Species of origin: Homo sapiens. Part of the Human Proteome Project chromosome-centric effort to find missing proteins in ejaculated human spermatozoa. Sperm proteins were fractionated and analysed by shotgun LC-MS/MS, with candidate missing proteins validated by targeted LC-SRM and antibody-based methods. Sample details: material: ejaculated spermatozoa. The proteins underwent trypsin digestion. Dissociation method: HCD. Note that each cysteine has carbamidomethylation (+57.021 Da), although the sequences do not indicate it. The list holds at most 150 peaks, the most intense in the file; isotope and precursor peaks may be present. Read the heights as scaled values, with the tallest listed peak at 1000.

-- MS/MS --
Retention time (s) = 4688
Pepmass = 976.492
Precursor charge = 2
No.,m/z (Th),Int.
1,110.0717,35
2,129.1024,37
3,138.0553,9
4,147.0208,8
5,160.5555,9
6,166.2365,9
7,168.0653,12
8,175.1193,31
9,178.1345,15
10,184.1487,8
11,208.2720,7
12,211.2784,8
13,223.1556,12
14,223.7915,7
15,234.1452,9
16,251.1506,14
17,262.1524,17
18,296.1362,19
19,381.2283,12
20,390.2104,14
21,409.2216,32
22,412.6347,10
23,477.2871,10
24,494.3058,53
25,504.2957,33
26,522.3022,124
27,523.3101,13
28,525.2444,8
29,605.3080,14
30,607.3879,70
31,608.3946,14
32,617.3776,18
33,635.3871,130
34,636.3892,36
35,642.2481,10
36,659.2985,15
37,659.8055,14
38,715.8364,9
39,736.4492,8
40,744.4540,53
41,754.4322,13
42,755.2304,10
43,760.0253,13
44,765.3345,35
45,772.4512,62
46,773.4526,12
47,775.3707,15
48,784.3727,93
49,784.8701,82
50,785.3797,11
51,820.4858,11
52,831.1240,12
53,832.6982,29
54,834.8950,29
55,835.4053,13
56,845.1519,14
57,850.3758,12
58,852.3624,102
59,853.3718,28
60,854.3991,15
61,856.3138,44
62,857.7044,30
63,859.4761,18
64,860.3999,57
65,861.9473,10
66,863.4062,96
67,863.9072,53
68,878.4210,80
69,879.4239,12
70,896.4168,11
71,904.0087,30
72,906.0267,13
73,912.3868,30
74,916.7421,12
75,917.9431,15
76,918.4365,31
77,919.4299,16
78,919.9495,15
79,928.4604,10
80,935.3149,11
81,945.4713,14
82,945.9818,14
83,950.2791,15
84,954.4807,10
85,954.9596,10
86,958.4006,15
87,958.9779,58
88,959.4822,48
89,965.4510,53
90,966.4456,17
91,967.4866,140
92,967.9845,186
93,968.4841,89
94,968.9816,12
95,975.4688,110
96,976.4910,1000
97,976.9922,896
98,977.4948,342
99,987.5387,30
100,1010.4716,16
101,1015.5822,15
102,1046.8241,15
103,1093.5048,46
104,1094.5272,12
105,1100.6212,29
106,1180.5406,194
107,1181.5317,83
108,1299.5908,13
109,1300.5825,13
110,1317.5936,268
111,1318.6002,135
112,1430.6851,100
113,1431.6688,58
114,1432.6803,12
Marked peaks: 175.12 = y1 | 262.15 = y2 | 390.21 = y3 | 605.31 = y5 | 765.33 = y6 | 852.36 = y7 | 965.45 = y8 | 1093.50 = y9 | 1180.54 = y10 | 1317.59 = y11 | 659.30 = y11²⁺ | 1430.69 = y12 | 715.84 = y12²⁺ | 784.37 = y13²⁺ | 834.90 = y14²⁺ | 863.41 = y15²⁺ | 919.95 = y16²⁺ | 522.30 = b5 | 635.39 = b6 | 772.45 = b7 | 859.48 = b8 | 987.54 = b9 | 1100.62 = b10 | 1299.59 = y11-H2O | 1300.58 = y11-NH3 | 775.37 = y13-H2O²⁺ | 854.40 = y15-H2O²⁺ | 504.30 = b5-H2O | 617.38 = b6-H2O | 754.43 = b7-H2O | 494.31 = a5 | 607.39 = a6 | 744.45 = a7 | 967.49 = prec-H2O²⁺ | 967.98 = prec-NH3²⁺ | 976.49 = prec²⁺ | 223.16 = int(HL-CO) | 251.15 = int(HL) | 296.14 = int(GTH) | 409.22 = int(LGTH) | 110.07 = immonium H | 523.31 = b5 isotope | 608.39 = a6 isotope | 636.39 = b6 isotope | 659.81 = y11²⁺ isotope | 773.45 = b7 isotope | 784.87 = y13²⁺ isotope | 853.37 = y7 isotope | 863.91 = y15²⁺ isotope | 966.45 = y8 isotope | 968.48 = prec-NH3²⁺ isotope | 968.98 = prec-NH3²⁺ 2nd isotope | 976.99 = prec²⁺ isotope | 977.49 = prec²⁺ 2nd isotope | 1318.60 = y11 isotope
Proposed peptide: LLGTHLHSQLSCSQQSR - 0.99
Modifications: only the fixed ones | Elemental formula: C80H134N28O27S | Intensity explained: 80% | Bond coverage: 15 of 16 | Protein match: Fibrous sheath-interacting protein 2 (FSIP2, Q5CZC0) | Order not shown by the fragments: S13-Q14